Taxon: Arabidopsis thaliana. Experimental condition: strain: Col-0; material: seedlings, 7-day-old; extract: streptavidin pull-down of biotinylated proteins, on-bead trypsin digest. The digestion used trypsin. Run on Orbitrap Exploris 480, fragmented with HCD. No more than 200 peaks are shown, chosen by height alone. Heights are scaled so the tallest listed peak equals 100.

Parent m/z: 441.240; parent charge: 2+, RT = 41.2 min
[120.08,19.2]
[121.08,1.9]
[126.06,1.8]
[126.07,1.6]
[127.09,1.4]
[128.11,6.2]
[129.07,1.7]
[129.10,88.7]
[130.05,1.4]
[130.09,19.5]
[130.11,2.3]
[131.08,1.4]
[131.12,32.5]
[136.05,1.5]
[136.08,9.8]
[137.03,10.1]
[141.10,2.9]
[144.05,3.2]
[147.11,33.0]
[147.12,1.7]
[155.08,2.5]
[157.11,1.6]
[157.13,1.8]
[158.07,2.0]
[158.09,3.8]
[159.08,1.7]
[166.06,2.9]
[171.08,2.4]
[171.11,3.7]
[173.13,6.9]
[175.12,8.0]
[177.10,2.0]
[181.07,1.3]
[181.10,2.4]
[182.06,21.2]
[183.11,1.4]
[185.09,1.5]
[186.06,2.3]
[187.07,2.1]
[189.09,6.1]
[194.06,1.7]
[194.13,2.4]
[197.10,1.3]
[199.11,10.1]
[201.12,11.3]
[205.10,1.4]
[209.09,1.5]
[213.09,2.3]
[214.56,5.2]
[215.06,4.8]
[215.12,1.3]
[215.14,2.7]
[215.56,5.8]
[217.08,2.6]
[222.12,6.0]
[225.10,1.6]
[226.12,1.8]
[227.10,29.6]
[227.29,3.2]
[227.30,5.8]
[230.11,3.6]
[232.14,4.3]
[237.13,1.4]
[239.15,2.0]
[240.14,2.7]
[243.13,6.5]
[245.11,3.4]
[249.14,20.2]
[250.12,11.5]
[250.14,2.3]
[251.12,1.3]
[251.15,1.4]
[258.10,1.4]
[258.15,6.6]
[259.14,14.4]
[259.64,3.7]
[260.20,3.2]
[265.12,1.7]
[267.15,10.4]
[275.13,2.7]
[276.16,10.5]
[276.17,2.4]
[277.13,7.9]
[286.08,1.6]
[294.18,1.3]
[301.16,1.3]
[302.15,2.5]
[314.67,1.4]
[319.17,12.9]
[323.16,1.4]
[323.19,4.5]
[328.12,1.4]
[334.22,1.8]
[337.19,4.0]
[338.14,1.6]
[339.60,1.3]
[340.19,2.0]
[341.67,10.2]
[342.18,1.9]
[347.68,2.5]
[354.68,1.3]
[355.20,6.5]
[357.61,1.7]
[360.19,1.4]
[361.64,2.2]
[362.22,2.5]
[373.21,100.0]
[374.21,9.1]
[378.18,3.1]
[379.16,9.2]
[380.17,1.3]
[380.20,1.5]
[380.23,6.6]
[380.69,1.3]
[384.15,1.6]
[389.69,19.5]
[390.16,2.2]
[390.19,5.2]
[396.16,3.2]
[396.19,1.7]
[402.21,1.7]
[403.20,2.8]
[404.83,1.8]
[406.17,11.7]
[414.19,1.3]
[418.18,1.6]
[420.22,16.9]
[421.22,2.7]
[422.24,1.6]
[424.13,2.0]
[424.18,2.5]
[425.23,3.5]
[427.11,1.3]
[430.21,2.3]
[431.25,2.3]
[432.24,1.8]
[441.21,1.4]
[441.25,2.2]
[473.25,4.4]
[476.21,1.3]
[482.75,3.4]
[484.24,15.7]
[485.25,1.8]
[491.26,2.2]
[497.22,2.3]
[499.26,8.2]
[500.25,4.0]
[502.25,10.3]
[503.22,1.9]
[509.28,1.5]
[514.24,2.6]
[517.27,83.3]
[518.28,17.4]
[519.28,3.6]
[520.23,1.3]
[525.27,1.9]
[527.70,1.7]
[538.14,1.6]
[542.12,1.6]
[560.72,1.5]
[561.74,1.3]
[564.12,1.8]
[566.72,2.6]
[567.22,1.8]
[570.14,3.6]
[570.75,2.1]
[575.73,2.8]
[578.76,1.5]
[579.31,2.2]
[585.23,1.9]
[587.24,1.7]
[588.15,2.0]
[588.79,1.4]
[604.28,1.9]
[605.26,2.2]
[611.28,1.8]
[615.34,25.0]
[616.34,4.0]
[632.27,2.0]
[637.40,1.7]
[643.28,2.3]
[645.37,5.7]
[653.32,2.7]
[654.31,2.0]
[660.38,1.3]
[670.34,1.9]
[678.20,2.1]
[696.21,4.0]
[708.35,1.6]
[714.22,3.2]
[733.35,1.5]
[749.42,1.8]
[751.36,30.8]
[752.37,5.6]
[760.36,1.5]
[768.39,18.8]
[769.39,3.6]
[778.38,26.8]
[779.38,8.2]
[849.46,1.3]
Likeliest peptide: LH[Oxidation]LEPEK
Match probability: 0.90
Other candidates: -
Molecular formula: C39H64N10O13; Intensity explained: 37%; Cleavages seen: 6 of 6; Source protein: Phragmoplastin DRP1C (DRP1C, Q8LF21); Protein's organism: Arabidopsis thaliana; Residues whose order the peaks leave open: none
Identified fragments: 147.11 [y1]; 276.16 [y2]; 373.21 [y3]; 502.25 [y4]; 615.34 [y5]; 768.39 [y6]; 267.15 [b2]; 380.23 [b3]; 509.28 [b4]; 129.10 [y1-H2O]; 130.09 [y1-NH3]; 258.15 [y2-H2O]; 355.20 [y3-H2O]; 484.24 [y4-H2O]; 751.36 [y6-NH3]; 249.14 [b2-H2O]; 362.22 [b3-H2O]; 491.26 [b4-H2O]; 239.15 [a2]; 432.24 [prec-H2O 2+]; 340.19 [int LEP]; 378.18 [int H[Oxidation]LE-H2O]; 396.19 [int H[Oxidation]LE]; 130.11 [y1-H2O iso1]; 374.21 [y3 iso1]; 485.25 [y4-H2O iso1]; 616.34 [y5 iso1]; 752.37 [y6-NH3 iso1]; 769.39 [y6 iso1]